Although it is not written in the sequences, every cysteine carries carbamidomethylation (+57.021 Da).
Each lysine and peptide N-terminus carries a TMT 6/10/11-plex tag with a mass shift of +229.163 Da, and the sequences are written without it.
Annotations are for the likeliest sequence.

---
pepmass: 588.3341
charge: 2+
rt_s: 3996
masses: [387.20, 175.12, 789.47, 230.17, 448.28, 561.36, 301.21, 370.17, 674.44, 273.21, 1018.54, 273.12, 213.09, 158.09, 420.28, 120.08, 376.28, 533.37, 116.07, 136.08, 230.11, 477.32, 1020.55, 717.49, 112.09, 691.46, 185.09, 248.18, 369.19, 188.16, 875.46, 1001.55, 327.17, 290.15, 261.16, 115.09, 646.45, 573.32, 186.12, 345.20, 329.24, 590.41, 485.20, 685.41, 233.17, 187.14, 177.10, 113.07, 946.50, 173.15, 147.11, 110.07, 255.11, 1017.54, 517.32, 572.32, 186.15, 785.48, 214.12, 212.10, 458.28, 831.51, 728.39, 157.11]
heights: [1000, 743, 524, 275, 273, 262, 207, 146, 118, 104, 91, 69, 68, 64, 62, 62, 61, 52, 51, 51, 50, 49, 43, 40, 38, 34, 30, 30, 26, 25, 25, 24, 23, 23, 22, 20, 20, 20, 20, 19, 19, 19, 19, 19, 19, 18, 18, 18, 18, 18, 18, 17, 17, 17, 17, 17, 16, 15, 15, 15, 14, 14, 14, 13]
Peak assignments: [(175.12, "y1"), (290.15, "y2"), (387.20, "y3"), (728.39, "y6"), (875.46, "y7"), (301.21, "b1"), (448.28, "b2"), (561.36, "b3"), (674.44, "b4"), (789.47, "b5"), (1001.55, "b7"), (157.11, "y1-H2O"), (158.09, "y1-NH3"), (273.12, "y2-NH3"), (369.19, "y3-H2O"), (370.17, "y3-NH3"), (485.20, "y4-NH3"), (273.21, "a1"), (420.28, "a2"), (533.37, "a3"), (646.45, "a4"), (185.09, "int. DP-CO"), (213.09, "int. DP"), (233.17, "int. FL-CO"), (261.16, "int. FL"), (112.09, "imm R-NH3"), (120.08, "imm F"), (230.17, "whole tag")]
Hits:
1. AFLLDPDR, probability 0.99
PTMs: only the fixed ones; Molecular formula: C51[13C]4H87N12[15N]O15; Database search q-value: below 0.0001; Species: Homo sapiens; Residues the ladder does not order: none

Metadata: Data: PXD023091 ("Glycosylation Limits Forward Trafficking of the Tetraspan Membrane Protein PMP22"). The sample comes from Homo sapiens. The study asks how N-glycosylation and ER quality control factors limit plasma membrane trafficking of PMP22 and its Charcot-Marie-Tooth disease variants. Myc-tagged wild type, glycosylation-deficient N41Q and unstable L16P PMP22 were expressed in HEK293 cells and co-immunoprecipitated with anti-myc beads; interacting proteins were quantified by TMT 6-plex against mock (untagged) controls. Proteolytic enzyme: trypsin. Tandem mass spectra were obtained by HCD.